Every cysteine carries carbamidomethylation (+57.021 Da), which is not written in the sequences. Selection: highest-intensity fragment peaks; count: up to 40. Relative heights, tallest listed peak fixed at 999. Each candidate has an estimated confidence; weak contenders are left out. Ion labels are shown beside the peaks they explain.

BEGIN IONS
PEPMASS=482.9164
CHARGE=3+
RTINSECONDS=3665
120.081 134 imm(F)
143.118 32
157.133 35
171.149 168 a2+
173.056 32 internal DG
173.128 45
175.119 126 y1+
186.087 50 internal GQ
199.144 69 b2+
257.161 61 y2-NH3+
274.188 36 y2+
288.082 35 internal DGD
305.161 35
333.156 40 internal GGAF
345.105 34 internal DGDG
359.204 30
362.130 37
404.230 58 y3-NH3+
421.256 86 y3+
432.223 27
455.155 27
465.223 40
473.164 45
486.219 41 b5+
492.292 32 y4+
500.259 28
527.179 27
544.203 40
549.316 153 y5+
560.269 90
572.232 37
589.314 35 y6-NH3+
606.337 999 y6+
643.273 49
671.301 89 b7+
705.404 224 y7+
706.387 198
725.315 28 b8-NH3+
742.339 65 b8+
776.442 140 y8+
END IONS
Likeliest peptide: VVDGDGQAVGGAFVR, 99%
Mods: none
Elemental formula: C62H99N19O21
Calculated monoisotopic mass: 1445.7263 Da
Precursor mass error: +0.7 ppm
Matched intensity: 77%
From protein: Uncharacterized protein Rv0814c (sseC2, P0CG95)
Position in protein: 27-41
Species: Mycobacterium tuberculosis
Stretches of unproven order: D3-D5, G6-Q7

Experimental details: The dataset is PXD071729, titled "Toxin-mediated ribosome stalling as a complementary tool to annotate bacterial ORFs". Taxonomy: Mycobacterium tuberculosis H37Rv. Digest: trypsin. Instrument: Orbitrap Eclipse.